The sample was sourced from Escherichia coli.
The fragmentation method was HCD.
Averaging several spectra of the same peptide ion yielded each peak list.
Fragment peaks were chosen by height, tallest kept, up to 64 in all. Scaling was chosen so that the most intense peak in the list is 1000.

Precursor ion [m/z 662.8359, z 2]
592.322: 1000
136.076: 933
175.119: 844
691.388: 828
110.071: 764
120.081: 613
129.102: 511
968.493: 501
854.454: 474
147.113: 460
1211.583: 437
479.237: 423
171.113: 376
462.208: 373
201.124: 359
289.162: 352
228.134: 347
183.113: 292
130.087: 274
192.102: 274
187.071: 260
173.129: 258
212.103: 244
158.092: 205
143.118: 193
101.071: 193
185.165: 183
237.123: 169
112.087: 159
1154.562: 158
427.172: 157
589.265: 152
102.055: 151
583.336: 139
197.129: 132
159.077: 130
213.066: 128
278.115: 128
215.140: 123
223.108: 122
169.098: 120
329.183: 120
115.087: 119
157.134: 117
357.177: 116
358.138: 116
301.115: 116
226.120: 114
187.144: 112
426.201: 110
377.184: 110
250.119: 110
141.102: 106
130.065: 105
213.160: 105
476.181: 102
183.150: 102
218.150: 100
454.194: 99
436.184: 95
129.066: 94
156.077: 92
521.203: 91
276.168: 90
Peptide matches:
1) LGGENYVLW(kyn)GGR 99%
Chemical formula: C59H89N17O18 | Monoisotopic mass: 1323.6571 Da | Bond coverage: 10 of 11 | From protein: Xylose isomerase (xylA, P00944) | Residues: 180-191
What each peak is: 592.322: y5; 136.076: imm Y; 175.119: y1; 691.388: y6; 968.493: y8; 854.454: y7; 1211.583: y11; 479.237: y4; 171.113: b2; 462.208: y4-NH3; 289.162: y3; 228.134: b3; 187.071: internal-GE; 158.092: y1-NH3; 143.118: a2; 185.165: internal-VL-CO; 112.087: imm R-NH3; 1154.562: y10; 102.055: imm E; 159.077: internal-GE-CO; 278.115: internal-NY; 329.183: a4; 357.177: b4; 358.138: internal-GGEN; 301.115: internal-GEN; 377.184: internal-NYV; 250.119: internal-NY-CO; 213.160: internal-VL; 454.194: b5-NH3